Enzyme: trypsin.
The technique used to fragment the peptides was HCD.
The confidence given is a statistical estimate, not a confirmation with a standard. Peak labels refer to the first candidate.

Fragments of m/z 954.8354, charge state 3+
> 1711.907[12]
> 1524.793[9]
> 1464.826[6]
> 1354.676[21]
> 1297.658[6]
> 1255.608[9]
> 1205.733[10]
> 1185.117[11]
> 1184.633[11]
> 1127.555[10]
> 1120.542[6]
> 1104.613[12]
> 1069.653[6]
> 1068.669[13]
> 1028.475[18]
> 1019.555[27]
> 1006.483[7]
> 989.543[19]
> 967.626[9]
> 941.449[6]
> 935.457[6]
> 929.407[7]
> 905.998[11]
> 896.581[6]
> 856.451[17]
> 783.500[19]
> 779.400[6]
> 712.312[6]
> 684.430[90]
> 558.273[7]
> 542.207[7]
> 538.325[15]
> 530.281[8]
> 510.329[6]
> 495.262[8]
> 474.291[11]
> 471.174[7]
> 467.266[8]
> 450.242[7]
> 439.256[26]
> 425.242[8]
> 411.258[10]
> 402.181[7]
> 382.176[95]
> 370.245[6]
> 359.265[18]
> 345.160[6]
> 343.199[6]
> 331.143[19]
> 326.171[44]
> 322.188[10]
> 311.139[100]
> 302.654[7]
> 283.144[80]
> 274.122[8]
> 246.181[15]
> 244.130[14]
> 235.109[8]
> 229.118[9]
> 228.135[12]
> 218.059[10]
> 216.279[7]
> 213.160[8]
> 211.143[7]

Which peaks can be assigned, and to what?
246.181	y2
359.265	y3
474.291	y4
684.430	y6
783.500	y7
896.581	y8
967.626	y9
1068.669	y10
1205.733	y11
1464.826	y14
1711.907	y16
856.451	y16^2
905.998	y17^2
1019.555	y20^2
1104.613	y22^2
1184.633	y23^2
311.139	b2
382.176	b3
495.262	b4
712.312	b6
283.144	a2
467.266	a4
211.143	int(PL)
213.160	int(IV)
218.059	int(C(cam)G)
228.135	int(GLG)
229.118	int(LD)
235.109	int(YA)
274.122	int(LC(cam))
326.171	int(PLD)
331.143	int(LC(cam)G)
345.160	int(ALC(cam))
402.181	int(ALC(cam)G)
425.242	int(VPLD)
439.256	int(PLDL)
538.325	int(PLDLV)

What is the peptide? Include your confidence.
FYALC(cam)GLGGIVSC(cam)GTTHTAIVPLDLVK (very high, 99%)

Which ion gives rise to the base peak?
The peak at m/z 311.139 is assigned to b2, which represents the first 2 residues (FY), charge 1+.

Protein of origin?
Voltage dependent calcium channel (EmuJ_000137900, A0A077RF79), residues 16 to 42.